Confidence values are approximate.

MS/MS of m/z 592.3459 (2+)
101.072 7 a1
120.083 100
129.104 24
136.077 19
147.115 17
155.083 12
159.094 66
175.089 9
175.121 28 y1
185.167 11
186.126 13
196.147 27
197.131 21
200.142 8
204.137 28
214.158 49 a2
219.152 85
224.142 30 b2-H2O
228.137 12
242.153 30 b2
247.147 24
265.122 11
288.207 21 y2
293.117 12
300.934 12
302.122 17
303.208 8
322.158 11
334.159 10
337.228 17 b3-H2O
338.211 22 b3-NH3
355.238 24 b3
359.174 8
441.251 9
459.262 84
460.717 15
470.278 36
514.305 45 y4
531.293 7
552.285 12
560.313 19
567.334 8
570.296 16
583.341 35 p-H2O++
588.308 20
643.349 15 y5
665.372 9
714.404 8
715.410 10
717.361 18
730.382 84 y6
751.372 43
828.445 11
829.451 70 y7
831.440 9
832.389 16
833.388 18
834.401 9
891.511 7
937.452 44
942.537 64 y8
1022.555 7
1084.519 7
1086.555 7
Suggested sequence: QLLVSEPELR
Match probability: 99%
Chemical formula: C52H90N14O17; Theoretical neutral mass: 1182.6608 Da; Precursor mass error: +13.9 ppm; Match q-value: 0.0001; Neutral mass: 1182.677 Da; Residues whose order the peaks leave open: Q1-L2, P7-E8
Apparently also in the isolation window: RLAEPFNLDGENIER (3+, m/z 591.64): b4 at 470.278 | y4 at 531.293 | b5 at 567.334 | b6 at 714.404 | y6 at 717.361 | b7 at 828.445 | y7 at 832.389

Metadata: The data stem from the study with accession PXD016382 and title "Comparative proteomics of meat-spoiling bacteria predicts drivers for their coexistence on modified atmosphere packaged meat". Sample details: material: bacterial cells; medium: meat simulation medium; time: exponential growth phase. Protease: trypsin. Acquired on Q Exactive HF-X with HCD.